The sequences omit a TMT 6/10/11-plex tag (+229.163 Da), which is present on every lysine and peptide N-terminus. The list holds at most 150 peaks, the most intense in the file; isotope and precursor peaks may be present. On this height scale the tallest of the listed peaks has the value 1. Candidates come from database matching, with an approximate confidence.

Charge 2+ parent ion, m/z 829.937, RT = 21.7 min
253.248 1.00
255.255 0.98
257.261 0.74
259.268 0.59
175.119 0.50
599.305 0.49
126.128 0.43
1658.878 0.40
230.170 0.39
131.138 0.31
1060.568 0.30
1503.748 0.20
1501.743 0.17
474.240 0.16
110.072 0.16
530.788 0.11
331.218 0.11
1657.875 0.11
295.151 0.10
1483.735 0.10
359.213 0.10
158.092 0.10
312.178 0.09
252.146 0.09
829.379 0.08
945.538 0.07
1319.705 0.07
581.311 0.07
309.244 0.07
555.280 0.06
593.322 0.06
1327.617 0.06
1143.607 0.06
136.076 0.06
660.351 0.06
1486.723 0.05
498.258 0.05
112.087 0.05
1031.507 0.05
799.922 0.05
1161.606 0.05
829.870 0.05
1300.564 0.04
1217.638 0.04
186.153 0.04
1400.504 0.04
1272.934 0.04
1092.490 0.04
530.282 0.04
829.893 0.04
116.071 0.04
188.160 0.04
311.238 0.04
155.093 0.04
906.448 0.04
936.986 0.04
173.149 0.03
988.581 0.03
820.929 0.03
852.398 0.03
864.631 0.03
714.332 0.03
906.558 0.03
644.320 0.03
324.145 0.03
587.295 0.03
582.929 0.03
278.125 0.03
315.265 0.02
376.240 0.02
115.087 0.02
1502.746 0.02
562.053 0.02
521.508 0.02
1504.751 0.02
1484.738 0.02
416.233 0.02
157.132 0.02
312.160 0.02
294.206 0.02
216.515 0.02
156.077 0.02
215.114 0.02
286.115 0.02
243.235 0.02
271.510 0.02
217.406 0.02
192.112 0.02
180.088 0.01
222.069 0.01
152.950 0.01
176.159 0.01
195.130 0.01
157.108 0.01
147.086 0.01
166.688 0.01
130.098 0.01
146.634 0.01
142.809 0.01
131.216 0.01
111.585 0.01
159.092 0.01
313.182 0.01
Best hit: EDKNDTWHR
Certainty: 0.99
Alternatives: -
Modified residues: only the fixed ones | Elemental formula: C66[13C]8H113N19[15N]2O22 | Monoisotopic mass: 1657.8578 Da | Bonds covered: 7 of 8 | Neutral mass: 1657.859 Da | Stretches of unproven order: K3-N4
Fragment ions:
110.07 → imm(H)
112.09 → imm(R-NH3)
126.13 → tag reporter
131.14 → tag reporter
157.11 → y(1)-H2O
158.09 → y(1)-NH3
159.09 → imm(W)
175.12 → y(1)
230.17 → cleaved tag
295.15 → y(2)-NH3
312.18 → y(2)
313.18 → y(2) 13C
331.22 → a(1)
359.21 → b(1)
474.24 → b(2)
498.26 → y(3)
530.79 → b(5)^2
581.31 → b(6)^2
593.32 → y(7)^2
599.31 → y(4)
714.33 → y(5)
820.93 → precursor-H2O^2
945.54 → b(4)
1060.57 → b(5)
1143.61 → b(6)-H2O
1161.61 → b(6)

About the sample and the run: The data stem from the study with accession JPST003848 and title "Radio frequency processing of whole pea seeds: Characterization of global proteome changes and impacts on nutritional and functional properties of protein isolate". Organism(s): Lathyrus oleraceus subsp. oleraceus. Sample conditions: material: seed protein isolate. Proteins were proteolysed with trypsin. Recorded on Q Exactive.